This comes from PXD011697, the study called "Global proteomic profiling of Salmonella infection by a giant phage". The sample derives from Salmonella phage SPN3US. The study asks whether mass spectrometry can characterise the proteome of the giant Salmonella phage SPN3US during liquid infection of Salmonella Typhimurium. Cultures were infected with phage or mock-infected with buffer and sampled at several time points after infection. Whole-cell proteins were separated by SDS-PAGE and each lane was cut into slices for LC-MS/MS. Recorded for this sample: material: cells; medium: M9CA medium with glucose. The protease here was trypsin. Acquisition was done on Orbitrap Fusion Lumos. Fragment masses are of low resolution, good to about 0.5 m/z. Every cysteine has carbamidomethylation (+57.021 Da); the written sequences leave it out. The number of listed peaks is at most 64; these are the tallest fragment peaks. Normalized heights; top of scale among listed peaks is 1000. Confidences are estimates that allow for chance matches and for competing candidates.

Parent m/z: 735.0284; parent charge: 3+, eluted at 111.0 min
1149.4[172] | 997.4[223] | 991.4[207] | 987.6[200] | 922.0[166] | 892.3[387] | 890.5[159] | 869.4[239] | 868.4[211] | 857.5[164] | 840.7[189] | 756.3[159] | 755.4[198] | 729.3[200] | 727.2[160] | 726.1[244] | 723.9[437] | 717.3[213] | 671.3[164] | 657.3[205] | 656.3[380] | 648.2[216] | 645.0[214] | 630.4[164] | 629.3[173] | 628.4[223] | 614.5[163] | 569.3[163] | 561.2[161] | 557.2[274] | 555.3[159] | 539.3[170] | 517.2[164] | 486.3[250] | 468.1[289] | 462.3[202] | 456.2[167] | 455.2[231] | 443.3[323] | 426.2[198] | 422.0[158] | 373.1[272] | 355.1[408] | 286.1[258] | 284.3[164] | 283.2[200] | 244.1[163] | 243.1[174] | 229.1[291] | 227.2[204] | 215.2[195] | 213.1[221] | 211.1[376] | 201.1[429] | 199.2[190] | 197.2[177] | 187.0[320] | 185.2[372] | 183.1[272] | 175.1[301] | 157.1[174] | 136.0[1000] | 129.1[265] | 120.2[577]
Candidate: (ac)-DAGSIAVGEVISAVDESVDATR
ID confidence: 85%
Lower-ranked matches: none of these 15%
Mods: acetylation on the N-terminus
Chemical formula: C91H151N25O38
Monoisotopic mass: 2202.0652 Da
Mass error: -0.8 ppm
Explained intensity: 32%
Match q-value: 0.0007
Precursor neutral mass: 2202.063 Da
Identified fragments: 175.1 y1 | 462.3 y4 | 561.2 y5 | 648.2 y6 | 892.3 y8 | 991.4 y9 | 1149.4 y11 | 229.1 b2 | 286.1 b3 | 373.1 b4 | 187.0 b4++ | 486.3 b5 | 557.2 b6 | 157.1 y1-H2O | 355.1 b4-H2O | 539.3 b6-H2O | 201.1 a2 | 656.3 b7 or b14++ | 729.3 p-H2O+++